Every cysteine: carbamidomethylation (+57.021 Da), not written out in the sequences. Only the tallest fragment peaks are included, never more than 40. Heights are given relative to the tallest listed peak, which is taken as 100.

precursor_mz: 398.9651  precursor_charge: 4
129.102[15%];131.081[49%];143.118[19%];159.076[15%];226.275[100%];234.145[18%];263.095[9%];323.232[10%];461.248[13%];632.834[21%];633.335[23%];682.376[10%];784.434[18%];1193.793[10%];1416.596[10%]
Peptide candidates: {"ASAVTELHHQLTASK": 0.90}
PTMs: none; Formula: C68H113N21O23; Protein: Fe-assimilating protein 1 (h43, Q9LD42); Residues: 301-315; Observed mass: 1591.831 Da; Residues the ladder does not order: A1-S2, T5-L7, H9-A13, S14-K15
Fragment assignments:
129.102[15%] <y1-18>;131.081[49%] <a2>;143.118[19%] <?>;159.076[15%] <b2>;226.275[100%] <?>;234.145[18%] <y2>;263.095[9%] <?>;323.232[10%] <?>;461.248[13%] <y8^2+>;632.834[21%] <y11^2+>;633.335[23%] <y11^2+ isotope>;682.376[10%] <y12^2+>;784.434[18%] <y7>;1193.793[10%] <?>;1416.596[10%] <?>

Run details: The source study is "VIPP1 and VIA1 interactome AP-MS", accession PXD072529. The study covers Synechocystis sp. PCC 6803 and Chlamydomonas reinhardtii. The sample: extract: co-immunoprecipitation eluate, in-gel trypsin digest. Enzyme: trypsin. The fragmentation method was HCD.